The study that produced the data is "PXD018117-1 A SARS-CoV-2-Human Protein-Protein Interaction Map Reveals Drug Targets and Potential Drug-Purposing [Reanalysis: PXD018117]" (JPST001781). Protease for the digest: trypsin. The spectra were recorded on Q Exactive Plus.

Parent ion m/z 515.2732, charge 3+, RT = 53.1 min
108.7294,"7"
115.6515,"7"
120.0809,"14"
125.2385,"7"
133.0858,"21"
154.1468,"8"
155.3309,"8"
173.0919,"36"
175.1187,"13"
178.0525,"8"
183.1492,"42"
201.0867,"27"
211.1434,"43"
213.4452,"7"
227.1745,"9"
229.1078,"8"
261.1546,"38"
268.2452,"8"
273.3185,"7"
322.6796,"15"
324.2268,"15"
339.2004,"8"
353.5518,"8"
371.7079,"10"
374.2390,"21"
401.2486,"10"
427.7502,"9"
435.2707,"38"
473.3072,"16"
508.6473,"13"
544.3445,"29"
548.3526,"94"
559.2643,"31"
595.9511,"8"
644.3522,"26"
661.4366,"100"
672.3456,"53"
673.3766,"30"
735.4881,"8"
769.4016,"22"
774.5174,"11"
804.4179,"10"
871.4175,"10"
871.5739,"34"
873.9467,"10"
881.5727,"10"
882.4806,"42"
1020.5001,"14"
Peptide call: AEPLISEMEAVINK
Posterior probability: 99%
Alternative assignments: nothing close
Theoretical neutral mass: 1542.7963 Da
Precursor error: +0.9 ppm
Intensity explained: 20%
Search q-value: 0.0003
Residues the ladder does not order: A1-E2, P3-I5, S6-M8, N13-K14
Ion assignments: 261.15 = y2, 173.09 = a2, 544.34 = y5, 201.09 = b2, 374.24 = y3, 473.31 = y4, 324.23 = int. PLI, 1020.50 = y9, 871.42 = b8